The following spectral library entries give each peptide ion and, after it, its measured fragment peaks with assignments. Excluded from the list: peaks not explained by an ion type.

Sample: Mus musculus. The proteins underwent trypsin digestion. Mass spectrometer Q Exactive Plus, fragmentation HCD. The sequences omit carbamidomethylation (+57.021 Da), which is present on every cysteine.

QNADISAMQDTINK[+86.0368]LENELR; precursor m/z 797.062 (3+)
101.07 ... 38 "a1"
104.05 ... 36 "M immonium"
175.12 ... 59 "y1"
187.14 ... 53 "internal TI-CO"
201.12 ... 21 "internal IS"
215.14 ... 36 "internal TI"
226.08 ... 29 "b2-NH3"
228.13 ... 53 "internal IN"
243.14 ... 37 "internal LE"
244.09 ... 18 "internal QD"
288.20 ... 23 "y2"
329.18 ... 20 "internal NK[+86.0368]"
412.15 ... 38 "b4-NH3"
417.24 ... 21 "y3"
531.29 ... 34 "y4"
660.33 ... 83 "y5"
773.42 ... 100 "y6"
924.46 ... 26 "y15²⁺"
987.55 ... 32 "y7"
1084.57 ... 21 "y8-NH3"
1101.59 ... 82 "y8"
1214.67 ... 36 "y9"
1430.75 ... 21 "y11"
1431.76 ... 29 "y11 M+1"
Certainty: probable, 90%